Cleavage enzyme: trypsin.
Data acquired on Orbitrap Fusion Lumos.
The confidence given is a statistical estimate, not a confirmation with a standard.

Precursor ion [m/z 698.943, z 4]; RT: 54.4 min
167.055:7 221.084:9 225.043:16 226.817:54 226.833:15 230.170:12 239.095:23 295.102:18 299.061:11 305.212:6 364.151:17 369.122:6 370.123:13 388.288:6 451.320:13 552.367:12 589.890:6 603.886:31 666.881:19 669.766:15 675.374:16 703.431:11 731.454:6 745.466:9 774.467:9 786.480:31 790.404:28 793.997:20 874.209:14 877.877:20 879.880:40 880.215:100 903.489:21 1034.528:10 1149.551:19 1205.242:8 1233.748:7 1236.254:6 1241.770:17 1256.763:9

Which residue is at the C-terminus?
Lysine (K)

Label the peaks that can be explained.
[(305.21, "intact tag"), (451.32, "y1"), (552.37, "y2"), (603.89, "b6 2+"), (669.77, "b11 3+"), (703.43, "b4"), (731.45, "b9 2+"), (745.47, "y8 2+"), (774.47, "b5"), (786.48, "y4"), (794.00, "y9 2+")]

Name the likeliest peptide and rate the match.
[TMTpro]-GQ[Deamidated]VLAK[TMTpro]PGTIK[TMTpro]PHTK[TMTpro] - 95%

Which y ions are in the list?
y1, y2, y4, y8 and y9.